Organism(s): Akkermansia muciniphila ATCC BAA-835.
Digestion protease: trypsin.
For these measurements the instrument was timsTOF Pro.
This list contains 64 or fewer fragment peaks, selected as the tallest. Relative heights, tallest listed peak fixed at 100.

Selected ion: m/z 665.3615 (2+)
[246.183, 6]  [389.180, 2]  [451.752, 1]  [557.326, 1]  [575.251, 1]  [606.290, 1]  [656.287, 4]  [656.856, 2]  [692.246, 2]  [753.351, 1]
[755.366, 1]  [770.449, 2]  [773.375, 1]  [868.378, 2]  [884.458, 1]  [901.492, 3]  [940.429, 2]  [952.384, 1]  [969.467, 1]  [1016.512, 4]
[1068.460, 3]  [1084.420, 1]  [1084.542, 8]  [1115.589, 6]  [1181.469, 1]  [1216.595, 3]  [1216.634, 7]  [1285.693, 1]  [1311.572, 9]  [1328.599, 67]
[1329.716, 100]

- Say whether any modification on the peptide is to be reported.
  None to report.

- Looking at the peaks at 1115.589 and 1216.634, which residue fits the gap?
  The difference is 101.045, which corresponds to threonine (T), residue mass 101.048.

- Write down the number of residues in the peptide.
  The peptide has 12 residues.

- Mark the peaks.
  1329.72	precursor
1084.54	b10
1216.63	y11
1115.59	y10
246.18	y2
1016.51	y9
901.49	y8
656.86	precursor-NH3^2+
770.45	y7
557.33	y5
884.46	y8-NH3

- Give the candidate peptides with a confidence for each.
  ITVDMGRPVDVK (high, 99%)

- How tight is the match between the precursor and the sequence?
  The theoretical m/z is 665.3634, which gives an error of -2.8 ppm.